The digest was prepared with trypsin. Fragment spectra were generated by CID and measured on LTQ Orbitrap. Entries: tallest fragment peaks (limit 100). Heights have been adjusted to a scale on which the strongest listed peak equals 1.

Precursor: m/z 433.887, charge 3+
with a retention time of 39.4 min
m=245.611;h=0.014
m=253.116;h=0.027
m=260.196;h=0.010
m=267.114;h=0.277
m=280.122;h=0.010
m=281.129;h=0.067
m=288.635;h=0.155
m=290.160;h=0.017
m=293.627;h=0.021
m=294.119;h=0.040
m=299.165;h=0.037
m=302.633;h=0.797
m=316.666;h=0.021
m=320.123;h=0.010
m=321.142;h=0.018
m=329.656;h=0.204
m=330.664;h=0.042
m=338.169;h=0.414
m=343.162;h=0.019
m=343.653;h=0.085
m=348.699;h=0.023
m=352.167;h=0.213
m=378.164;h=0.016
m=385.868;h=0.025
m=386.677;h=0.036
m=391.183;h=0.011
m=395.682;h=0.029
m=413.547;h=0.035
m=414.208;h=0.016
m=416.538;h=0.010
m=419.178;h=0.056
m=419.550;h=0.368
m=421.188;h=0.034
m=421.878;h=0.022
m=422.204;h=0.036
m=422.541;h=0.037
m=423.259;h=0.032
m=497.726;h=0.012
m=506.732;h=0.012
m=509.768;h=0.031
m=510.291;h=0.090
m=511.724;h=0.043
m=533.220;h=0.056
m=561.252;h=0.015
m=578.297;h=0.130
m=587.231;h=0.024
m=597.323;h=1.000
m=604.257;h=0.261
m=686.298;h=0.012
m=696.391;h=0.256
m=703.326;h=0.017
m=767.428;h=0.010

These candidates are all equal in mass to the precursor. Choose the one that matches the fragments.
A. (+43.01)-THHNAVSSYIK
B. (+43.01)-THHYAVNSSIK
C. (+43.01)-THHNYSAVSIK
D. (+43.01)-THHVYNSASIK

(+43.01)-THHNAVSSYIK, option A. Matched b and y ions stand at 18 for A, 4 for B, 7 for C and 4 for D.

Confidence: 85%
Annotation: 597.323: y5, 302.633: b5 2+, 267.114: b4 2+, 604.257: b5, 696.391: y6, 352.167: b6 2+, 578.297: y10 2+, 510.291: y4, 343.653: b6-NH3 2+, 533.220: b4, 419.178: b3, 511.724: b9-H2O 2+, 294.119: b5-NH3 2+, 299.165: y5 2+, 386.677: b7-H2O 2+, 423.259: y3, 509.768: y9 2+, 395.682: b7 2+, 385.868: y10 3+, 587.231: b5-NH3, 348.699: y6 2+, 293.627: b5-H2O 2+, 343.162: b6-H2O 2+, 703.326: b6, 290.160: y5-H2O 2+, 686.298: b6-NH3, 391.183: a3, 260.196: y2, 767.428: y7